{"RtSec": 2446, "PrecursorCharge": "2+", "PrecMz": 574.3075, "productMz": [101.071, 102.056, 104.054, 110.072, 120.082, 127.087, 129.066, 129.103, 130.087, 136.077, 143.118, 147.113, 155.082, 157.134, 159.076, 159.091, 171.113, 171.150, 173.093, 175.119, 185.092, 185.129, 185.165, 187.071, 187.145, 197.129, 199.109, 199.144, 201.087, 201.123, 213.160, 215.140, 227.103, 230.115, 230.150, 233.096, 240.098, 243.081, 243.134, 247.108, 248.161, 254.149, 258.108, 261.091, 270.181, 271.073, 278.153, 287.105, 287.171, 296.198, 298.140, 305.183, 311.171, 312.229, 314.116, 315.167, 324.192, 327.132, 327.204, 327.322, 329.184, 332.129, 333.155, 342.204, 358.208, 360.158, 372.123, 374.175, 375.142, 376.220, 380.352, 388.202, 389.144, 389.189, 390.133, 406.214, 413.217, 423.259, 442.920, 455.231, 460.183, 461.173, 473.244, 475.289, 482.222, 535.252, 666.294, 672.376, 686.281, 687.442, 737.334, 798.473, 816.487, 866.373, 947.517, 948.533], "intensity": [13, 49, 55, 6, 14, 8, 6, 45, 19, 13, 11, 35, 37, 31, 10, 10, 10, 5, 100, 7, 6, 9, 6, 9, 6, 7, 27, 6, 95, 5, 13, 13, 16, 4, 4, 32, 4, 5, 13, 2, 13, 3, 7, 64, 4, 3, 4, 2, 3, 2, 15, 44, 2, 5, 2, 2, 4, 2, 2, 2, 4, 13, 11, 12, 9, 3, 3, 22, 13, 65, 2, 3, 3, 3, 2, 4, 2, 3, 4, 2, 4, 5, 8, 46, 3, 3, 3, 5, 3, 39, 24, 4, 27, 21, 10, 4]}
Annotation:
internal AG-CO 101.07
imm. E 102.06
imm. M 104.05
internal AG 129.07
y1-H2O 129.10
y1-NH3 130.09
internal VA-CO 143.12
y1 147.11
internal GT 159.08
internal VA 171.11
internal VV-CO 171.15
a2 173.09
internal IV-CO 185.17
internal VV 199.14
b2 201.09
internal IV 213.16
internal EI-CO 215.14
internal AGT 230.12
y2-H2O 230.15
internal EM-CO 233.10
internal EM-H2O 243.08
internal EI 243.13
y2 248.16
internal EM 261.09
internal VVA 270.18
y3-H2O 287.17
y3 305.18
internal IVV 312.23
b3-H2O 314.12
internal EIV-H2O 324.19
internal VVAG 327.20
internal VAGT 329.18
b3 332.13
internal EIV 342.20
y4-H2O 358.21
internal EME-H2O 372.12
internal MEI 374.18
y4 376.22
internal EME 390.13
b4 461.17
internal MEIV 473.24
y5 475.29
y7 687.44
y8-H2O 798.47
y8 816.49
y9 947.52
Leading candidate: AEMEIVVAGTK
Est. probability: 99%
Chemical formula: C49H86N12O17S
Share of listed intensity explained: 71%
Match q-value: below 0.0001
Protein match: Polyribonucleotide nucleotidyltransferase (pnp, A0A0B7H0R7)
Likely interfering peptide: ALPEAMEQMK (2+), giving b2 185.13, y2 278.15, y3 406.21, y4 535.25, y5 666.29, y6 737.33, y7 866.37

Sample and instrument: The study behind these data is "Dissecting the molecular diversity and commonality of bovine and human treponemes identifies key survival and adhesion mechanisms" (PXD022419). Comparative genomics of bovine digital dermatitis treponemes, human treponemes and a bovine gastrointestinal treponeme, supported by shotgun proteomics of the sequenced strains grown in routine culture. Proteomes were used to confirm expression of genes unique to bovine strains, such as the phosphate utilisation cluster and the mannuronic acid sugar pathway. Sample conditions: material: cell pellet. Peptides were produced with trypsin as the protease. Instrument of acquisition: Q Exactive.